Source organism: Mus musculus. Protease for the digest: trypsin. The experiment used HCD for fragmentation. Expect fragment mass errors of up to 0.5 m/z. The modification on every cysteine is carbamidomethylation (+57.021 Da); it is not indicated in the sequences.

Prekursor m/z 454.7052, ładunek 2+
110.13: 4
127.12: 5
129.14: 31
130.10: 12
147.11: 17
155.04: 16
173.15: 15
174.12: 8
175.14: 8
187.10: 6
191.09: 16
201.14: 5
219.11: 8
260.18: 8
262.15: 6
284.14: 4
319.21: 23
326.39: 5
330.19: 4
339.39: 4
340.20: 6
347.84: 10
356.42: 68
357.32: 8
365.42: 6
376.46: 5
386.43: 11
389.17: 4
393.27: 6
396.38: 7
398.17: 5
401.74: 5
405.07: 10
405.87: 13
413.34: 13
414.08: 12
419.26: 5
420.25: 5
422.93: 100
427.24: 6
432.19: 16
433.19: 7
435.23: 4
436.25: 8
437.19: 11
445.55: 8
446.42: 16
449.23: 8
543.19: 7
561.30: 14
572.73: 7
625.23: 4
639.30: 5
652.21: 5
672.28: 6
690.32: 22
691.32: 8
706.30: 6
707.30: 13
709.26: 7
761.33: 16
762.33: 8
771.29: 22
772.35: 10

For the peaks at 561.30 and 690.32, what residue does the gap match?
A difference of 129.02 is observed; it matches glutamate (E), residue mass 129.04.

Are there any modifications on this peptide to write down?
Yes. Modification entry: oxidation on M1.

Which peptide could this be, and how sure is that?
1. M(ox)AEEIGDK - confident

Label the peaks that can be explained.
- 129.14: y1-H2O
- 147.11: y1
- 191.09: a2
- 201.14: b2-H2O
- 219.11: b2
- 262.15: y2
- 319.21: y3
- 330.19: b3-H2O
- 432.19: y4
- 543.19: y5-H2O
- 561.30: y5
- 672.28: y6-H2O
- 690.32: y6
- 691.32: y6 13C
- 761.33: y7
- 762.33: b7

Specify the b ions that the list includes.
b2 and b7.